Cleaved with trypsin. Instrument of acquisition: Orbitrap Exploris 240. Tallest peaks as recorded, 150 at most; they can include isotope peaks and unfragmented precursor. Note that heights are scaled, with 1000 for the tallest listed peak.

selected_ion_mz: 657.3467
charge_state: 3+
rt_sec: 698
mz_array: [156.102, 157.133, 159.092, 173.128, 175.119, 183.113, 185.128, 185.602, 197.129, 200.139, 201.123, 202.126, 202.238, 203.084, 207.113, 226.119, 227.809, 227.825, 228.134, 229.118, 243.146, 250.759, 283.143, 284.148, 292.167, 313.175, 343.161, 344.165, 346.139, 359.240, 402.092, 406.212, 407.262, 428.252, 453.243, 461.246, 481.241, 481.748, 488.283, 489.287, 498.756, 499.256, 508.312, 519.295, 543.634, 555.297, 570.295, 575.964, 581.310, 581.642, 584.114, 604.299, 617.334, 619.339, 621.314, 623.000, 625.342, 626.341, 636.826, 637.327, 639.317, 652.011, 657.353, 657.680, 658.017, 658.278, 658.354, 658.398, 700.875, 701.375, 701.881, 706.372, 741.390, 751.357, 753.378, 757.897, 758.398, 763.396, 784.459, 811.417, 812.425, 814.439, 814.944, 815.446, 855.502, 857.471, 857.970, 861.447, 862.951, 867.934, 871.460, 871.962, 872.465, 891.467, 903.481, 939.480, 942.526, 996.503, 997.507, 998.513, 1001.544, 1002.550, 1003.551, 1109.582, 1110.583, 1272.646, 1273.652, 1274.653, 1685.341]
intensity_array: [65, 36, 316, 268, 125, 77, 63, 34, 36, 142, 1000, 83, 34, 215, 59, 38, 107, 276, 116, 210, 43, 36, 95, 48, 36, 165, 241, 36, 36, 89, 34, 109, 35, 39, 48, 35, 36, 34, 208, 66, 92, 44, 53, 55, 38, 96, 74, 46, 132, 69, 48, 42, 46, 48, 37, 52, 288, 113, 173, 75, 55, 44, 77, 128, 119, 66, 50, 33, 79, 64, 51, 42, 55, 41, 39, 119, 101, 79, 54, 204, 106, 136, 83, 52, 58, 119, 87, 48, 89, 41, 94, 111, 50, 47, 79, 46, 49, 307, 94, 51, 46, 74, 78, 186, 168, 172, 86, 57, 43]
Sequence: DINLNKYLGQWHEIAR 99%
Mods: none
Formula: C89H136N26O25
Matched intensity: 63%
Observed mass: 1969.018 Da
Fragment ions: 157.133 = internal IA-CO, 159.092 = W immonium, 175.119 = y1, 185.128 = internal IA, 200.139 = internal IN-CO, 201.123 = a2, 202.126 = a2 isotope, 228.134 = internal IN, 229.118 = b2, 243.146 = internal NK, 292.167 = internal KY, 313.175 = y5 2+, 343.161 = b3, 344.165 = b3 isotope, 359.240 = y3, 406.212 = y6 2+, 488.283 = y4, 489.287 = y4 isotope, 498.756 = y8 2+, 499.256 = y8 2+ isotope, 519.295 = internal LNKY, 555.297 = y9 2+, 581.310 = y14 3+, 581.642 = y14 3+ isotope, 625.342 = y5, 626.341 = y5 isotope, 636.826 = y10 2+, 637.327 = y10 2+ isotope, 700.875 = y11 2+, 701.375 = y11 2+ isotope, 701.881 = y11 2+ 2nd isotope, 757.897 = y12 2+, 758.398 = y12 2+ isotope, 811.417 = y6, 812.425 = y6 isotope, 814.439 = y13 2+, 814.944 = y13 2+ isotope, 815.446 = y13 2+ 2nd isotope, 861.447 = b7, 871.460 = y14 2+, 871.962 = y14 2+ isotope, 872.465 = y14 2+ 2nd isotope, 939.480 = y7, 996.503 = y8, 997.507 = y8 isotope, 998.513 = y8 2nd isotope, 1109.582 = y9, 1110.583 = y9 isotope, 1272.646 = y10, 1273.652 = y10 isotope, 1274.653 = y10 2nd isotope
Further peaks fit a co-eluting peptide: SILKADGQQSSAYLTFLK (3+), giving 508.312 = y4, 784.459 = y6, 855.502 = y7, 942.526 = y8